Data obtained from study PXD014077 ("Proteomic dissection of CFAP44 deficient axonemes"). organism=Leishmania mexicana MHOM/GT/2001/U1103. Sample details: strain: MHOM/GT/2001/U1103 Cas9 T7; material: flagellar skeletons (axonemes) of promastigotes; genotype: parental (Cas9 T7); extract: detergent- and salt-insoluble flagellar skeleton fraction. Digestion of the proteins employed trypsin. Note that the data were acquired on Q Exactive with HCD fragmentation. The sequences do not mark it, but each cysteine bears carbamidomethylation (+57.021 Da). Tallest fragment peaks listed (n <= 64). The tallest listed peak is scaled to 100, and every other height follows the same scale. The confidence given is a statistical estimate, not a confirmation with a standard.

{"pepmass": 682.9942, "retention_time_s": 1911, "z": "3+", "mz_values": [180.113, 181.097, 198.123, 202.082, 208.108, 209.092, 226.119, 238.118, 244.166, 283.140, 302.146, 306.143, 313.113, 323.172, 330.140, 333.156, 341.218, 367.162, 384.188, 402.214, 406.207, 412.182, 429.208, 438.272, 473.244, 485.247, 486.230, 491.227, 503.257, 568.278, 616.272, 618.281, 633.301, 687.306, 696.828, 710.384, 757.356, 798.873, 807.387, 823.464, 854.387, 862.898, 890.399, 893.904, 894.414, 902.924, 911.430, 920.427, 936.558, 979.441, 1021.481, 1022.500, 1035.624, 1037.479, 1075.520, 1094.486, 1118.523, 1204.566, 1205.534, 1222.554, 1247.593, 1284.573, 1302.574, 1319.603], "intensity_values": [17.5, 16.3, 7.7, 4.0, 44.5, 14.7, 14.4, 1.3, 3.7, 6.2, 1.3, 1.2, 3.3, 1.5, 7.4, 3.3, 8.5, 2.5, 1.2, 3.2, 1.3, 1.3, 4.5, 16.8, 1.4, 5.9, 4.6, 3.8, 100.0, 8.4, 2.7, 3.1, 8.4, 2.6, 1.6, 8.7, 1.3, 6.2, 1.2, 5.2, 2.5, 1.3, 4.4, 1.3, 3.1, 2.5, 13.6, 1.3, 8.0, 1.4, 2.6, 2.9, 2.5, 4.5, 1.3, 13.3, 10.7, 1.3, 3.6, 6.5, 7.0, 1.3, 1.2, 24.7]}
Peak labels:
406.21	y4
503.26	y5 +P
618.28	y6 +D
568.28	y10^2
696.83	y12^2 +QE
798.87	y14^2 +GF
862.90	y15^2 +Q
911.43	y16^2 +P
226.12	b2 +QP
323.17	b3 +P
302.15	y3-NH3
485.25	y5-H2O
486.23	y5-NH3
757.36	y7-NH3
920.43	y8-NH3
1118.52	y10-NH3
854.39	y15-NH3^2
902.92	y16-NH3^2
208.11	b2-H2O
209.09	b2-NH3
306.14	b3-NH3
491.23	b5-NH3
894.41	b8-H2O
198.12	a2
283.14	internal-PQG
333.16	internal-QGF
633.30	internal-PTYRD
687.31	internal-PQGFQE
Candidate sequences: {"QPPQGFQEPTYRDPSSGR": "probable, 90%"}
PTMs: none; Molecular formula: C88H131N27O30; Monoisotopic mass: 2045.9555 Da; Matched intensity: 58%; Bonds covered: 8 of 17; Source protein: Radial spoke protein 3 (LMXM_27_0520, E9AYV3); Protein positions: 19-36; Precursor neutral mass: 2045.961 Da; Stretches of unproven order: Q1-P2, G5-F6, Q7-E8, P9-R12, S15-R18
Likely interfering peptide: SNQVLIGQSPPPK/2 at m/z 682.88, with b2 202.08, y2 244.17, b3 330.14, y3 341.22, b4 429.21, y4 438.27, y7 710.38, y8 823.46, y10 1035.62